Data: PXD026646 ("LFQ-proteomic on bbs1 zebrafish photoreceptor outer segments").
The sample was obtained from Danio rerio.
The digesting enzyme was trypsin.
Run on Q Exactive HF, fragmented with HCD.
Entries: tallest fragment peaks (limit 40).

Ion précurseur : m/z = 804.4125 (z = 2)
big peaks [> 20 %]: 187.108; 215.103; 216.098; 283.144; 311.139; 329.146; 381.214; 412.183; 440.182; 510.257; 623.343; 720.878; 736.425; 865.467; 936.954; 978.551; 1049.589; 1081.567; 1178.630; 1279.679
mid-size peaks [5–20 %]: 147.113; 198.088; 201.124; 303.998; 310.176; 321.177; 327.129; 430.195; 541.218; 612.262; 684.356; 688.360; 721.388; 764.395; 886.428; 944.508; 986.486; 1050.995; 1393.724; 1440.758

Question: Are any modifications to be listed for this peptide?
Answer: Modifications to report: none.

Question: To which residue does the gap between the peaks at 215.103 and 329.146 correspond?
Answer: The residue mass of asparagine (N) is 114.043, which matches the gap of 114.043.

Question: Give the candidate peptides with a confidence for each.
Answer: DVNTEALEILEAYK
Probability correct: 99%

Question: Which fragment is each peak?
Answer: y1+ (147.113) | a2+ (187.108) | internal NT-H2O (198.088) | b2+ (215.103) | internal NT (216.098) | y2+ (310.176) | b3-H2O+ (311.139) | b3+ (329.146) | y3+ (381.214) | b4-H2O+ (412.183) | b4+ (430.195) | y4+ (510.257) | b6-H2O+ (612.262) | y5+ (623.343) | y12-H2O++ (688.360) | y6+ (736.425) | y7+ (865.467) | y8+ (978.551) | y9+ (1049.589) | y10+ (1178.630) | y11+ (1279.679) | y12+ (1393.724)
Apparently also in the isolation window: YFEVTDESPYVHFLSLYSSK (3+), giving y3+ (321.177) | b3+ (440.182) | y6+ (684.356) | y8+ (944.508) | y9+ (1081.567) | y12+ (1440.758)